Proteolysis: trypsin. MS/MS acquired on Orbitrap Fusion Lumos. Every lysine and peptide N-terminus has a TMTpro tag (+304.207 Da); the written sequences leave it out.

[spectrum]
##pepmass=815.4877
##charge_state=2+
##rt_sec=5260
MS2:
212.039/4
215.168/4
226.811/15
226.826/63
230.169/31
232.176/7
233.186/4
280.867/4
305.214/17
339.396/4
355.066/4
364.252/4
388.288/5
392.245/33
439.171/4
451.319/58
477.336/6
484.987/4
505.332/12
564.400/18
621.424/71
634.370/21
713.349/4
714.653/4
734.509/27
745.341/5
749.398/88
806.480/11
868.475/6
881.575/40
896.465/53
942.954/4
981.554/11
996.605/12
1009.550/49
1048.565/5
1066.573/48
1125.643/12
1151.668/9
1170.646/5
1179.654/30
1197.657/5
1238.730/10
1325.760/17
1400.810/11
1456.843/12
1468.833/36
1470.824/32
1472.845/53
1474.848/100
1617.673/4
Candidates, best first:
1. SLEDFLGLK	99%
Modifications: only the fixed ones | Elemental formula: C63[13C]14H126N12[15N]4O21 | Calculated mass: 1628.9635 Da | Mass error: -1.6 ppm | Bond coverage: 8 of 8 | Measured neutral mass: 1628.961 Da
Marked peaks: intact tag (305.214) | a1 (364.252) | b1 (392.245) | y1 (451.319) | a2 (477.336) | b2 (505.332) | y2 (564.400) | y3 (621.424) | b3 (634.370) | y4 (734.509) | b4 (749.398) | prec-H2O++ (806.480) | a5 (868.475) | y5 (881.575) | b5 (896.465) | a6 (981.554) | y6 (996.605) | b6 (1009.550) | b7-H2O (1048.565) | b7 (1066.573) | y7 (1125.643) | a8 (1151.668) | b8 (1179.654) | y8 (1238.730)